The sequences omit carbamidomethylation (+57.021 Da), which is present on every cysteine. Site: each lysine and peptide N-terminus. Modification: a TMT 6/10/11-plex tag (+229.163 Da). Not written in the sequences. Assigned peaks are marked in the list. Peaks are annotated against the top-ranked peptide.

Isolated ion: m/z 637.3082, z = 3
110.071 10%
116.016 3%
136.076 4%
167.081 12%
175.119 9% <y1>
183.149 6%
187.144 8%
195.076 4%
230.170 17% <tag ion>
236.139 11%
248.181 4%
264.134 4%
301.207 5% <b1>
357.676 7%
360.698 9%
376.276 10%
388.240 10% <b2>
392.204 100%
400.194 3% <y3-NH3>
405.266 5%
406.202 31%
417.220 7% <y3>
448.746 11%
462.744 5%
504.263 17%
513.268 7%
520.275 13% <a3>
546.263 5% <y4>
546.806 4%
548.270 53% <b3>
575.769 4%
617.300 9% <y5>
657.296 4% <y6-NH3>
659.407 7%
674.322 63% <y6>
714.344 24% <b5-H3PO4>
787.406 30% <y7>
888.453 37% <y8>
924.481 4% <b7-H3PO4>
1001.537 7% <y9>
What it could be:
- ASCPS(ph)PLTIGAENQR, probability 99%
PTMs: phosphorylation on S5
Chemical formula: C73[13C]4H130N22[15N]O29PS
Bonds covered: 11 of 14
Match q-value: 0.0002
Neutral mass: 1908.903 Da

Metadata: In terms of species, the sample is from Rattus norvegicus. Experimental condition: strain: INS-1E; material: cell lysate; medium: Krebs-Ringer bicarbonate HEPES buffer; extract: TiO2 phosphopeptide-enriched; multiplexed conditions: high glucose 16.7 mM and low glucose 2.5 mM at 5, 30 and 60 min. Enzyme: trypsin. The instrument in this experiment was LTQ Orbitrap Elite.